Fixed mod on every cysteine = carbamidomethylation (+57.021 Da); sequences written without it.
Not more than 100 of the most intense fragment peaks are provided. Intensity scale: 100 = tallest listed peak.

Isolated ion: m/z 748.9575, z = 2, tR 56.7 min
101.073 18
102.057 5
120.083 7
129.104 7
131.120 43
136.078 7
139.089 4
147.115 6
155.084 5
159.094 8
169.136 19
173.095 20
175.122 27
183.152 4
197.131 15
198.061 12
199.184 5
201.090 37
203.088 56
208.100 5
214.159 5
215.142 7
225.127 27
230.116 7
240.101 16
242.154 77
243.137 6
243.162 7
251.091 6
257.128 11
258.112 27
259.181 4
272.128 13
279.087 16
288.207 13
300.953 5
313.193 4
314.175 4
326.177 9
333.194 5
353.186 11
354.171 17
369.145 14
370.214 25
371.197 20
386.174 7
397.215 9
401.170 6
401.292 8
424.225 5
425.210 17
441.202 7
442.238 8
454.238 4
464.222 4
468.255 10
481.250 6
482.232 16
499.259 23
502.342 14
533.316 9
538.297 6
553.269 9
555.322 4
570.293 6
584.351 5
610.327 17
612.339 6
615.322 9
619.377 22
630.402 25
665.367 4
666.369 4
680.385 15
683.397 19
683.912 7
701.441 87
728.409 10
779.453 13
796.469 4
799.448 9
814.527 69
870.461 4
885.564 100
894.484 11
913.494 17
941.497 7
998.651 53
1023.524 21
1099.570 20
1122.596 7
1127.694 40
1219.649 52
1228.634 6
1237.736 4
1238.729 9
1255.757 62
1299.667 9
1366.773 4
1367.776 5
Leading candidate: LQQELAIAQTLIR, 99%
Modified residues: none | Precursor error: +18.8 ppm | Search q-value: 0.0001
Peak identities: immonium Q 101.073, immonium E 102.057, y1 175.122, int. TL-H2O 197.131, a2 214.159, int. TL 215.142, b2-NH3 225.127, int. QT 230.116, int. QE-H2O 240.101, b2 242.154, int. EL 243.137, int. QQ 257.128, int. QE 258.112, y2 288.207, int. IAQ 313.193, int. ELA 314.175, b3-NH3 353.186, b3 370.214, int. QEL 371.197, int. QQE 386.174, y3 401.292, int. QELA 442.238, b4-H2O 481.250, b4-NH3 482.232, b4 499.259, y4 502.342, a5 584.351, b5 612.339, y11-H2O++ 619.377, y5 630.402, b6-H2O 665.367, y6 701.441, b7 796.469, y7 814.527, y8 885.564, y9 998.651, y10 1127.694, y11-H2O 1237.736, y11-NH3 1238.729, y11 1255.757

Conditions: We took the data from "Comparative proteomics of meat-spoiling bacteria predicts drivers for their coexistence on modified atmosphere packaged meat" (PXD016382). Experimental condition: material: bacterial cells; medium: meat simulation medium; time: exponential growth phase. The protease here was trypsin. How were the spectra acquired? On Q Exactive HF-X, using HCD.